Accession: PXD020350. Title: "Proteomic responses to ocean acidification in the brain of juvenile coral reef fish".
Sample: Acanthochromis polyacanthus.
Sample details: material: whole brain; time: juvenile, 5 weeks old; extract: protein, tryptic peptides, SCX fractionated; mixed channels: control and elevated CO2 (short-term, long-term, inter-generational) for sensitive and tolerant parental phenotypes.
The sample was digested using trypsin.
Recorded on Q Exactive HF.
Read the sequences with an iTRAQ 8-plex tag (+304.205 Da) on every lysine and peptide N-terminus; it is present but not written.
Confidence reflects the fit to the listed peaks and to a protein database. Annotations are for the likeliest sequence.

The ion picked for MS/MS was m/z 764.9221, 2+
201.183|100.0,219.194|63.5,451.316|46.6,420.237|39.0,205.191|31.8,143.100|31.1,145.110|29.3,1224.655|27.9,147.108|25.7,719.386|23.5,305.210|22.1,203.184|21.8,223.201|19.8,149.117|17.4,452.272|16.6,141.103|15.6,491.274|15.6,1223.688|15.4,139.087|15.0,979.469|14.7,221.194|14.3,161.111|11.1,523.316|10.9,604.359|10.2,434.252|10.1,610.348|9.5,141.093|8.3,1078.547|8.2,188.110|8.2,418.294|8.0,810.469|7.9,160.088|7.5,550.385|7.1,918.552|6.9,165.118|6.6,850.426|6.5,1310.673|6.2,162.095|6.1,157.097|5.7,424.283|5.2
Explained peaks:
ion	m/z
y1	451.32
y2	550.39
y4	810.47
b1	420.24
b2	491.27
b3	604.36
b4	719.39
b5	850.43
b6	979.47
cleaved tag	305.21
Possible identities:
1. DALDMEVK (0.90)
Molecular formula: C52[13C]14H113N15[15N]2O21S
Monoisotopic mass: 1527.8428 Da
Error: -8.6 ppm
Cleavages seen: 7 of 7
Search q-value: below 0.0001
Order not fixed by the main ion series: none